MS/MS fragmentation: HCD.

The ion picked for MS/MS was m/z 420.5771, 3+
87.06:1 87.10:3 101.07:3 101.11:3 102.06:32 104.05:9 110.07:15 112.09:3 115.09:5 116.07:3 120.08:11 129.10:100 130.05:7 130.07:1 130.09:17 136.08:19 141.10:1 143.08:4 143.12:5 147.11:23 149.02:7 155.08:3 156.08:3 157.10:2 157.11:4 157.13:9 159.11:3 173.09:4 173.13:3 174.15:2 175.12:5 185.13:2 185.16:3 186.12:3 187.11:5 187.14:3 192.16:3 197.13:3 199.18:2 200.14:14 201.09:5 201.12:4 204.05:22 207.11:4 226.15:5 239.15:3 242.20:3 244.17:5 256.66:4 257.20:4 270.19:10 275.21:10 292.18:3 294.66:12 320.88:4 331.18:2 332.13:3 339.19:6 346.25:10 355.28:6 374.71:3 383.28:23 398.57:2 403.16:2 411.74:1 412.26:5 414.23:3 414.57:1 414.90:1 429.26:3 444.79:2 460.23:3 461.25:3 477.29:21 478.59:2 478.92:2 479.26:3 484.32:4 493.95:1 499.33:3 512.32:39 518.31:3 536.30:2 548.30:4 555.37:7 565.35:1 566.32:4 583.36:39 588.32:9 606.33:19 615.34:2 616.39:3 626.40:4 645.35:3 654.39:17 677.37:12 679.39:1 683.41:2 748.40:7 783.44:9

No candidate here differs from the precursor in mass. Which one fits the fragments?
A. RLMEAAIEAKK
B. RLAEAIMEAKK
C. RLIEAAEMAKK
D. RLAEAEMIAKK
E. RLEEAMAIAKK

RLIEAAEMAKK, option C.

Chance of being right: 99%
What each peak is: y1 = 147.11, y2 = 275.21, y3 = 346.25, y4 = 477.29, y4^2 = 239.15, y5 = 606.33, y6 = 677.37, y6^2 = 339.19, y7 = 748.40, y7^2 = 374.71, b2 = 270.19, b3 = 383.28, b4 = 512.32, b4^2 = 256.66, b5 = 583.36, b5^2 = 292.18, b6 = 654.39, b7 = 783.44, y1-18 = 129.10, y1-17 = 130.09, y2-18 = 257.20, y5-18 = 588.32, y5-18^2 = 294.66, b5-18 = 565.35, a2 = 242.20, a3 = 355.28, a4 = 484.32, a6 = 626.40, precursor-18^3 = 414.57, precursor-17^3 = 414.90, internal AA-28 = 115.09, internal AA = 143.08, internal EA-28 = 173.09, internal AK = 200.14, internal EA = 201.09, internal MAK = 331.18, internal AEM = 332.13, internal AAEM = 403.16, internal EMAK = 460.23, imm K = 101.11, imm E = 102.06, imm M = 104.05, imm R-17 = 112.09